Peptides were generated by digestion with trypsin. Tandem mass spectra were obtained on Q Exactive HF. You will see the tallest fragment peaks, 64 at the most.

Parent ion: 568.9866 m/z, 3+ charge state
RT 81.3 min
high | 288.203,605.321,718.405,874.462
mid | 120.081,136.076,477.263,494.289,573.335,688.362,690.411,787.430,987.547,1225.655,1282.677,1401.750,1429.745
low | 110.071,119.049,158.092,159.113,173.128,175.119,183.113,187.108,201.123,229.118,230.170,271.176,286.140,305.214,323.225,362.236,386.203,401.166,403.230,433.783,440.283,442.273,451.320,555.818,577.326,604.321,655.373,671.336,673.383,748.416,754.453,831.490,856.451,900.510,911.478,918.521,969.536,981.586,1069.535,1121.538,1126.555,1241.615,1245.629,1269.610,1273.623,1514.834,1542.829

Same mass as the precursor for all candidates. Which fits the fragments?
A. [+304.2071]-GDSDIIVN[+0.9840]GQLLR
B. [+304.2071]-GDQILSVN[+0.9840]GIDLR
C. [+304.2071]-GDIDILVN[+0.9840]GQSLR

B
Matched b and y fragment ions: 4 for A, 14 for B and 4 for C.

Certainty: 0.99
Marked peaks: 158.092 = y1-NH3, 159.113 = SV-CO internal, 173.128 = LS-CO internal, 175.119 = y1, 183.113 = LS-H2O internal, 187.108 = SV internal, 201.123 = LS internal, 229.118 = ID internal, 271.176 = y2-NH3, 286.140 = N[+0.9840]GI internal, 288.203 = y2, 305.214 = cleaved tag, 362.236 = b1, 386.203 = y3-NH3, 401.166 = N[+0.9840]GID internal, 403.230 = y3, 477.263 = b2, 573.335 = y5, 577.326 = a3, 605.321 = b3, 671.336 = y6-NH3, 688.362 = y6, 690.411 = a4, 718.405 = b4, 787.430 = y7, 831.490 = b5, 856.451 = y8-H2O, 874.462 = y8, 900.510 = b6-H2O, 918.521 = b6, 969.536 = y9-H2O, 987.547 = y9